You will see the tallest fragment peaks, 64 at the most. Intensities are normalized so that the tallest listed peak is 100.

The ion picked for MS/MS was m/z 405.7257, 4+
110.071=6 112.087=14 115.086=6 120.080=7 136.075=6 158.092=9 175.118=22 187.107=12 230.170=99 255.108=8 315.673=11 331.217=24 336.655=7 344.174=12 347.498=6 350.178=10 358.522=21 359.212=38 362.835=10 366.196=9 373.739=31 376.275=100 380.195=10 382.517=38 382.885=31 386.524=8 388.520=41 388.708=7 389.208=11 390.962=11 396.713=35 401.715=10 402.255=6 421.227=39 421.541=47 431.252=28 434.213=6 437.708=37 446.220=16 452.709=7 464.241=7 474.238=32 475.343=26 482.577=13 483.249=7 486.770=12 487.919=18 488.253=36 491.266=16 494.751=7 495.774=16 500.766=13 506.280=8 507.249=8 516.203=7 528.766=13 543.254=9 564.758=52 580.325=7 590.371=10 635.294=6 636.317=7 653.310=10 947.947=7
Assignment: [TMT6plex]-EDREDRDVK[TMT6plex]
How sure: 0.99
Molecular formula: C61[13C]8H116N18[15N]2O24 | Monoisotopic mass: 1618.8680 Da | Precursor mass error: +3.5 ppm | Intensity explained: 56% | Cleavages seen: 8 of 8 | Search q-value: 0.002 | Protein: Gbp1p (GBP1, Q39568) | Location: 85-93 | Protein's organism: Chlamydomonas reinhardtii | Residues the ladder does not order: none
Peak annotations:
  112.087 immonium R-NH3
  230.170 whole tag
  315.673 b3++
  331.217 a1
  344.174 b6+++
  359.212 b1
  373.739 y4++
  376.275 y1
  380.195 b4++
  382.517 b7+++
  382.885 y7+++
  421.227 y8+++
  431.252 y5++
  437.708 b5++
  474.238 b2
  475.343 y2
  486.770 y6-H2O++
  495.774 y6++
  507.249 b6-NH3++
  516.203 internal DRED
  564.758 b7-NH3++
  590.371 y3

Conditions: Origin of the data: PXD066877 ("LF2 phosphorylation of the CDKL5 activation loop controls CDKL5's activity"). The sample analysed here came from Chlamydomonas reinhardtii. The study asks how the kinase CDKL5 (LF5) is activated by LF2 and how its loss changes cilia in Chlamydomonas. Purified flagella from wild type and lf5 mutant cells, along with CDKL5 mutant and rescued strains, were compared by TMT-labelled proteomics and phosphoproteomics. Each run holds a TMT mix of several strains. The sample: method: TMT 6-plex, Q Exactive Plus. The proteins had been digested by trypsin. Fragmented by HCD.